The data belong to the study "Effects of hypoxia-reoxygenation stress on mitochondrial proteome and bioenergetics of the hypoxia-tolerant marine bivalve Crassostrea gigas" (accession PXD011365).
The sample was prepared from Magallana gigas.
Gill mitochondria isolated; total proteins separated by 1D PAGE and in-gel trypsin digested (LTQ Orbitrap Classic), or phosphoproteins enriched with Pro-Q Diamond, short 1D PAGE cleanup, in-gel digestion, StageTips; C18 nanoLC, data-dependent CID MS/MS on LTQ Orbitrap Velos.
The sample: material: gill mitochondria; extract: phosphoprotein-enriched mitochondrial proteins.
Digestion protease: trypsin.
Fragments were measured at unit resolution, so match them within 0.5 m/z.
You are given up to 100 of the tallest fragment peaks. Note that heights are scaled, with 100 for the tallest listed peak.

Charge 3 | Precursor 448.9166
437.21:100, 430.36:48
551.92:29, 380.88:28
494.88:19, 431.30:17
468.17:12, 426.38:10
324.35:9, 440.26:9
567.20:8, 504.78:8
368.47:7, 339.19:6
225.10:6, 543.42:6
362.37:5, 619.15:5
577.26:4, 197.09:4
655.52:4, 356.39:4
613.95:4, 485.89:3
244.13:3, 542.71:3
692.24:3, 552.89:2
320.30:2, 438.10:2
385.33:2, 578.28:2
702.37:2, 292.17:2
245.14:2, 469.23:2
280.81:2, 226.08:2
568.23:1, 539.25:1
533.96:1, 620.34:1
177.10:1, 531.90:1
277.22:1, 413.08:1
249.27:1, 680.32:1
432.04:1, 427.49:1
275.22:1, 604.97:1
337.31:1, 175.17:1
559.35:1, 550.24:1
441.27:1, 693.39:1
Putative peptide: ELNEVLSGDKIK 99%
PTMs: none
Formula: C58H101N15O21
Precursor neutral mass: 1343.728 Da
Ions assigned: 324.35 is y6²⁺ | 380.88 is y7²⁺ | 430.36 is y8²⁺ | 494.88 is y9²⁺ | 551.92 is y10²⁺ | 225.10 is b2-H2O | 339.19 is b3-H2O | 468.17 is b4-H2O | 567.20 is b5-H2O | 469.23 is b4-H2O iso1 | 568.23 is b5-H2O iso1